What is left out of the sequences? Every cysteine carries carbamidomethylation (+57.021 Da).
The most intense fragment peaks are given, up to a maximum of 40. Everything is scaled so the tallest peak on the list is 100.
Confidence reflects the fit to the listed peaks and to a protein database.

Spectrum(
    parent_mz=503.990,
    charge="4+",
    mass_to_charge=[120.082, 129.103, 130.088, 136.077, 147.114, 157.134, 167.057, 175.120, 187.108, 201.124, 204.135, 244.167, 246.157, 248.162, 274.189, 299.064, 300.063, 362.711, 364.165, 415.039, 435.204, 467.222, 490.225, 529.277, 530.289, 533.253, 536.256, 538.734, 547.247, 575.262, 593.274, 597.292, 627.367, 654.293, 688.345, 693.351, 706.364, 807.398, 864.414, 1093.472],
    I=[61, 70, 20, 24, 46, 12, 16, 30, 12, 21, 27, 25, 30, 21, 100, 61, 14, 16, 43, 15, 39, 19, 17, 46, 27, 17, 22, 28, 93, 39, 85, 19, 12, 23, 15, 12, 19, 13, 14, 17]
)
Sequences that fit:
* VGVHHYN[Deamidated]GNNVDLGTACGK [leaning]
* VGVHHYNGN[Deamidated]NVDLGTACGK [doubtful]
* VGVHHYNGNN[Deamidated]VDLGTACGK [doubtful]
The fragments leave the site open.
Neutral mass: 2011.931 Da
Peak annotations (best match): 129.103 a(2)+; 130.088 y(1)-NH3+; 136.077 imm Y; 147.114 y(1)+; 187.108 y(2)-NH3+; 204.135 y(2)+; 364.165 y(3)+; 435.204 y(4)+; 490.225 b(9)++; 530.289 b(5)+; 536.256 y(5)+; 538.734 b(10)-NH3++; 547.247 b(10)++; 575.262 y(6)-H2O+; 593.274 y(6)+; 654.293 b(12)++; 688.345 y(7)-H2O+; 693.351 b(6)+; 706.364 y(7)+; 1093.472 b(10)+

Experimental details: Source species: Arabidopsis thaliana. Recorded for this sample: strain: Col-0; genotype: wild type; material: seedlings (cotyledons); treatment: lincomycin; time: 6 days after sowing; extract: soluble protein fraction. Cleaved with trypsin. Instrument of acquisition: Q Exactive.